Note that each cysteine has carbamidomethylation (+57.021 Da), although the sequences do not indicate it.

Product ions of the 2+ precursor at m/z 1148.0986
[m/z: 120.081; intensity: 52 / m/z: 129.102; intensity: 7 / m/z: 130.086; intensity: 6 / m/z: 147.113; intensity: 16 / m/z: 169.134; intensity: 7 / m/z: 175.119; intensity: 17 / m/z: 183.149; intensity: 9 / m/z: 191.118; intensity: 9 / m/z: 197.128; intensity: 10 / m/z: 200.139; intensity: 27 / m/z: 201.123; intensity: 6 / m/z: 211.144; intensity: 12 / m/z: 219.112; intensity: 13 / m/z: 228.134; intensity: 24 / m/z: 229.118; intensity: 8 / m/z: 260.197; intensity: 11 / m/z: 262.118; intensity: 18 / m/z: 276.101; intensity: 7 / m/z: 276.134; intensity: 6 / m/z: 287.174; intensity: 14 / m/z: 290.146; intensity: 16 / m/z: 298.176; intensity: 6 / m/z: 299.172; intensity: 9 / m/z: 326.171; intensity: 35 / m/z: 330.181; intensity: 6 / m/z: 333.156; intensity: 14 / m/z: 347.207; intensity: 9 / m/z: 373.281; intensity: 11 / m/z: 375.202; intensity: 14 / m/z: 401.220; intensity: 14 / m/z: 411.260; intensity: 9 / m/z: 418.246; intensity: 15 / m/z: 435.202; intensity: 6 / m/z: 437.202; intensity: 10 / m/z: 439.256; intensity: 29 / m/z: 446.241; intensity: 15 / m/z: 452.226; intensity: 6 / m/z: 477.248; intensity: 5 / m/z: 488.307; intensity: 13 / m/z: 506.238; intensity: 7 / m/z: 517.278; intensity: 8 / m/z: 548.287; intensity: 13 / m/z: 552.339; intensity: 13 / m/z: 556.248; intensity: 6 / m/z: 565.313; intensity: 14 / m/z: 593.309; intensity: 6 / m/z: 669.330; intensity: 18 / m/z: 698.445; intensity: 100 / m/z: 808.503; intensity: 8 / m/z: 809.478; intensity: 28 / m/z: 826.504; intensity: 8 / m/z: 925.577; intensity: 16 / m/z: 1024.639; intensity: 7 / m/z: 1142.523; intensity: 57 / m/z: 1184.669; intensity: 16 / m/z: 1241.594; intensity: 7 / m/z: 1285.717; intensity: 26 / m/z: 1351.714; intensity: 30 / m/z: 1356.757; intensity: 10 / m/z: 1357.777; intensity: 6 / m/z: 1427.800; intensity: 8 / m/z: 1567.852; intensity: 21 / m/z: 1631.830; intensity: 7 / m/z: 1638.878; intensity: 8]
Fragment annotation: immonium F at 120.081, y1-H2O at 129.102, y1-NH3 at 130.086, y1 at 147.113, a2 at 191.118, b2 at 219.112, internal-GGL at 228.134, y2 at 260.197, internal-FGG at 262.118, internal-AGM[Oxidation] at 276.101, internal-AFG at 276.134, internal-GGLA at 299.172, internal-PLD at 326.171, internal-AFGG at 333.156, y3 at 373.281, internal-FGGL at 375.202, internal-PLDL at 439.256, y4 at 488.307, internal-PLDLI at 552.339, a6 at 565.313, b6 at 593.309, y6 at 698.445, y7-NH3 at 809.478, y7 at 826.504, y8 at 925.577, y9 at 1024.639, y10 at 1184.669, y11 at 1285.717, y12 at 1356.757, y13 at 1427.800, y15-CH4SO at 1567.852
Match: FAFGGLAGM[Oxidation]AATCVVQPLDLIK (prob. 99%)
Chemical formula: C104H167N25O29S2 | Calculated mass: 2294.1803 Da | Bonds covered: 14 of 21 | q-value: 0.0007 | Observed mass: 2294.183 Da | Residues the ladder does not order: F1-A2, F3-L6, A7-M9, P17-L18

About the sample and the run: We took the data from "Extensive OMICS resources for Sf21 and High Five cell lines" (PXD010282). The study covers Spodoptera frugiperda and Trichoplusia ni. Proteogenomic resource study building genome assemblies and gene predictions for the insect cell lines Sf21 (Spodoptera frugiperda) and High Five (Trichoplusia ni). Deep proteomes of each cell line were acquired to validate predicted genes; there is no experimental treatment. Conditions of this sample: strain: Sf21; material: cells; extract: tryptic peptides, high pH reversed-phase prefractionated; method: MaxQuant Andromeda peak list, HCD FTMS. Digestion enzyme: trypsin. The peak lists were processed by MaxQuant, which moves fragments of known charge to their 1+ m/z.